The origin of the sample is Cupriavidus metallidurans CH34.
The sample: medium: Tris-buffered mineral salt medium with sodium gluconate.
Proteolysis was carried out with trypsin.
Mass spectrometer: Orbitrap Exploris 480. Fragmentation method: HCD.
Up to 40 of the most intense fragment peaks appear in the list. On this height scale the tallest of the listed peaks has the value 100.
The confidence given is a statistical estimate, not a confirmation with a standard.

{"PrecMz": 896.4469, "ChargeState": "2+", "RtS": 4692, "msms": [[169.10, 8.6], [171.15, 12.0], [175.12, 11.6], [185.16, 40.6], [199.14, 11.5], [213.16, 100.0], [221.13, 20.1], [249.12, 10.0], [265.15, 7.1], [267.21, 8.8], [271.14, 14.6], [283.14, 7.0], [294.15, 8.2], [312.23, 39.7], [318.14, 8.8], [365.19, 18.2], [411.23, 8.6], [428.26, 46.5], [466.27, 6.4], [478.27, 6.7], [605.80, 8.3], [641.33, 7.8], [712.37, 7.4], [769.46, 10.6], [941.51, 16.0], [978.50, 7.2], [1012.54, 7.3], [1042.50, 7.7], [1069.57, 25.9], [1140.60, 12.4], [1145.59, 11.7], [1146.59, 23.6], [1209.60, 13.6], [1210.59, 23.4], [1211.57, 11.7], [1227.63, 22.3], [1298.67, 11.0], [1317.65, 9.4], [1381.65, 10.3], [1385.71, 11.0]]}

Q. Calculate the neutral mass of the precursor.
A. Neutral mass: 1790.879 Da; formula: (m/z − 1.00728) × 2.

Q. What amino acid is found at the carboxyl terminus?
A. R (arginine).

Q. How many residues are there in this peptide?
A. It has 19 residues.

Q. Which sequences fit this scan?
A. TFSASASAGAGDELVPGVR
Certainty: 0.99

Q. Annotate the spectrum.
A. 428.26 = y4, 1069.57 = y11, 1227.63 = y13, 221.13 = a2, 941.51 = y9, 1140.60 = y12, 175.12 = y1, 1298.67 = y14, 1385.71 = y15, 769.46 = y7, 249.12 = b2, 318.14 = b3-H2O, 411.23 = y4-NH3, 605.80 = y13-NH3^2+, 641.33 = y14-NH3^2+, 1012.54 = y10
Likely co-fragmented peptide: VLVVGNPANTNAYIAM(ox)K/2 at m/z 895.98, with 213.16 = b2, 294.15 = y2, 312.23 = b3, 365.19 = y3, 478.27 = y4, 712.37 = y6, 1209.60 = y11